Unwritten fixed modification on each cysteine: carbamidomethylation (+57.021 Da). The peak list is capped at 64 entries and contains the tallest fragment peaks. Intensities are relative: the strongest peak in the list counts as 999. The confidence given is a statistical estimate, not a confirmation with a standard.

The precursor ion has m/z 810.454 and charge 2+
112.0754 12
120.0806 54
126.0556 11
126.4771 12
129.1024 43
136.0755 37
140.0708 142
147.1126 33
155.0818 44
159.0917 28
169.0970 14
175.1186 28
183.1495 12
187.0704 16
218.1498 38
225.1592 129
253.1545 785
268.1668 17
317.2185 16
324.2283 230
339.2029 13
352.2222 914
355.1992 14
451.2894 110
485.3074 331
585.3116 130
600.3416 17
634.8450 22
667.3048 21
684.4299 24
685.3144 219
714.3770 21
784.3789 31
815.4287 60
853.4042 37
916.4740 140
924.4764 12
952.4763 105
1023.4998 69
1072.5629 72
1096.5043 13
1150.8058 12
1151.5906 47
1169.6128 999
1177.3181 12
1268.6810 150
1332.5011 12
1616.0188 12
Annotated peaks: 112.0754 = a1; 129.1024 = y1-H2O; 140.0708 = b1; 147.1126 = y1; 155.0818 = int. PG; 169.0970 = int. PA; 218.1498 = y2; 225.1592 = a2; 253.1545 = b2; 268.1668 = int. PAV; 317.2185 = y3; 324.2283 = a3; 339.2029 = int. PAVA; 352.2222 = b3; 355.1992 = int. PGVT; 451.2894 = b4; 485.3074 = y5; 585.3116 = y12++; 634.8450 = y13++; 714.3770 = y7; 815.4287 = y8; 916.4740 = y9; 1072.5629 = y11; 1169.6128 = y12; 1268.6810 = y13
Likeliest peptide: (+42.01)-PLVVPGVTTNDPAVAK - confident
Share of listed intensity explained: 84% | Backbone bonds with an ion: 12 of 15 | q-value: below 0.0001

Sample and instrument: Biological source: Sordaria macrospora. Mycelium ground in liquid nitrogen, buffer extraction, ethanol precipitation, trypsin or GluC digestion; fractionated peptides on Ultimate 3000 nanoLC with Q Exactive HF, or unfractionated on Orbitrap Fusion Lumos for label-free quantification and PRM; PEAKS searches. The sample: strain: R19027 (wild type); genotype: wild type; genome: PRJNA391581; material: mycelium; time: 7 days; medium: BMM liquid medium; method: trypsin digestion, pH 8. Enzyme used for proteolysis: trypsin.